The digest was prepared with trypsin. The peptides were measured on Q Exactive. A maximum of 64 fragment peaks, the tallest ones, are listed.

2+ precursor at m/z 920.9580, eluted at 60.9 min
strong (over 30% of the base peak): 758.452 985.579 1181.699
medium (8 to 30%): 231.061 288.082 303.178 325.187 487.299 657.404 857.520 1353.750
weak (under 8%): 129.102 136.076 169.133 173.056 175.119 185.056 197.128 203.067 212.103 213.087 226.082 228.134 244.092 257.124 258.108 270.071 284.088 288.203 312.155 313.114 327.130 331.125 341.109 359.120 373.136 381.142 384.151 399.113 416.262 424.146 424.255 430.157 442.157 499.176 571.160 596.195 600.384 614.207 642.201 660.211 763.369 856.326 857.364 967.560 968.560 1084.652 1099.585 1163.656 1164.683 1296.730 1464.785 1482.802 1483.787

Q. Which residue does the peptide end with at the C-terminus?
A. Arginine [R].

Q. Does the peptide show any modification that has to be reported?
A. Yes, report formylation on T5.

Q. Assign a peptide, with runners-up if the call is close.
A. DDGAT(fo)GDPVQVTGLALGAR 90%

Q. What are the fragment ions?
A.
y1	175.119
y3	303.178
y4	416.262
y5	487.299
y6	600.384
y7	657.404
y8	758.452
y9	857.520
y10	985.579
y11	1084.652
y12	1181.699
y13	1296.730
y14	1353.750
y15	1482.802
b2	231.061
b3	288.082
b4	359.120
b7	660.211
b9	856.326
y10-H2O	967.560
y10-NH3	968.560
y12-NH3	1164.683
y15-H2O	1464.785
b3-H2O	270.071
b4-H2O	341.109
b7-H2O	642.201
a2	203.067
a4	331.125
int PV-CO	169.133
int DG	173.056
int PV	197.128
int DP	213.087
int VQ	228.134
int DGA	244.092
int GAT(fo)	258.108
int DPV	312.155
int PVQ	325.187
int DGAT(fo)	373.136
int PVQV	424.255